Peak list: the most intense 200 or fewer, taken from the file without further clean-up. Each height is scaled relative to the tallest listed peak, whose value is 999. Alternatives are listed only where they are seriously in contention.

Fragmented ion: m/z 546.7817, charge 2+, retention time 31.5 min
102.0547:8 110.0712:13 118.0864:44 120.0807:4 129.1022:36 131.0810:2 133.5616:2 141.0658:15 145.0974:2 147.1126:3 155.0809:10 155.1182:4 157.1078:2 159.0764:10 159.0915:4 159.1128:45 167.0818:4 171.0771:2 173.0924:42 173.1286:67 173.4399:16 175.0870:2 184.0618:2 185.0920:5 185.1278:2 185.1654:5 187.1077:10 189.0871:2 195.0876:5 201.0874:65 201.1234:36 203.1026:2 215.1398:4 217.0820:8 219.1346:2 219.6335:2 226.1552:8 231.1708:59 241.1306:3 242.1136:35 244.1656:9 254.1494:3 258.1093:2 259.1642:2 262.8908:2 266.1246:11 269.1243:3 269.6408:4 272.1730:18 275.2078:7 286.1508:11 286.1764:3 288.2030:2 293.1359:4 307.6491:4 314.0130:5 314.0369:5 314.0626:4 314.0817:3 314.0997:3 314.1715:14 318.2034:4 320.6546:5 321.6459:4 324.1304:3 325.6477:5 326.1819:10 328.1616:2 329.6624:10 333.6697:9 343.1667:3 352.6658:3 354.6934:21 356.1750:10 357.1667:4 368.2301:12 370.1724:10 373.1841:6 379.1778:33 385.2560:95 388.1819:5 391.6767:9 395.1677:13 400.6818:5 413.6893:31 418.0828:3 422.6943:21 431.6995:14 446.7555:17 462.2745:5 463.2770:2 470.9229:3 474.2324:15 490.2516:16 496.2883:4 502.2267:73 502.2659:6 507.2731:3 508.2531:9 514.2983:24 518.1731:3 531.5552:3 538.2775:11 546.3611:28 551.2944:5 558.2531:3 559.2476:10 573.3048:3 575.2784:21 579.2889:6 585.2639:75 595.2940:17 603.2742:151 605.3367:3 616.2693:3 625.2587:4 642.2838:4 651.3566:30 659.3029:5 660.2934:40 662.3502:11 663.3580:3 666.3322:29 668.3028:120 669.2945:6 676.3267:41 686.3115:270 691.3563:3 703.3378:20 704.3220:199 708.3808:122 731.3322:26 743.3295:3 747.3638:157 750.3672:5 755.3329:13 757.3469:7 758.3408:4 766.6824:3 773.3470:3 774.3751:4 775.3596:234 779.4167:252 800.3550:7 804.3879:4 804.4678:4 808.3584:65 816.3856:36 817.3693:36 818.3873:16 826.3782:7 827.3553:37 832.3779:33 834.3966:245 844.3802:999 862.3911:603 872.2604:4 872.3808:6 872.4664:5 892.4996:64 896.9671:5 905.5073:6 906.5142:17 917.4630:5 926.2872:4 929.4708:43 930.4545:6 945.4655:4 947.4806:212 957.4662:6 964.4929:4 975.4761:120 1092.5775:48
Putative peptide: RESETTASLV
Probability correct: 0.99
Other contenders: n/a
PTMs: none
Precursor mass error: +2.7 ppm
Matched intensity: 66%
Bonds covered: 8 of 9
Species: Homo sapiens
Stretches of unproven order: R1-E2
Annotated peaks: 102.0547 = Imm-E | 118.0864 = y1 | 131.0810 = internal AS-CO | 141.0658 = internal AS-H2O | 145.0974 = internal TA-CO | 155.0809 = internal TA-H2O | 159.0764 = internal AS | 173.0924 = internal TA | 173.1286 = internal SL-CO | 185.0920 = internal TT-H2O | 189.0871 = internal ES-CO | 201.1234 = internal SL | 203.1026 = internal TT | 217.0820 = internal ES | 231.1708 = y2 | 269.1243 = b2-NH3 | 286.1508 = b2 | 293.1359 = b5-H2O++ | 318.2034 = y3 | 352.6658 = b6++ | 373.1841 = b3 | 379.1778 = b7-H2O++ | 388.1819 = b7++ | 422.6943 = b8-H2O++ | 431.6995 = b8++ | 474.2324 = a4 | 502.2267 = b4 | 575.2784 = a5 | 585.2639 = b5-H2O | 603.2742 = b5 | 676.3267 = a6 | 686.3115 = b6-H2O | 704.3220 = b6 | 747.3638 = a7 | 757.3469 = b7-H2O | 775.3596 = b7 | 834.3966 = a8 | 844.3802 = b8-H2O | 862.3911 = b8 | 947.4806 = a9 | 957.4662 = b9-H2O | 975.4761 = b9
Probable co-eluting peptide: AEIAGHEPRI, 2+, precursor 546.79. Ions: 201.0874 = b2 | 288.2030 = y2 | 314.1715 = b3 | 385.2560 = y3 | 514.2983 = y4 | 579.2889 = b6 | 651.3566 = y5 | 708.3808 = y6 | 779.4167 = y7 | 892.4996 = y8

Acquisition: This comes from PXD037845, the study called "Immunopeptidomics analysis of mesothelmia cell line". The sample under study is from Homo sapiens. The peptides were not produced by a protease digestion step. Data acquired on Orbitrap Fusion.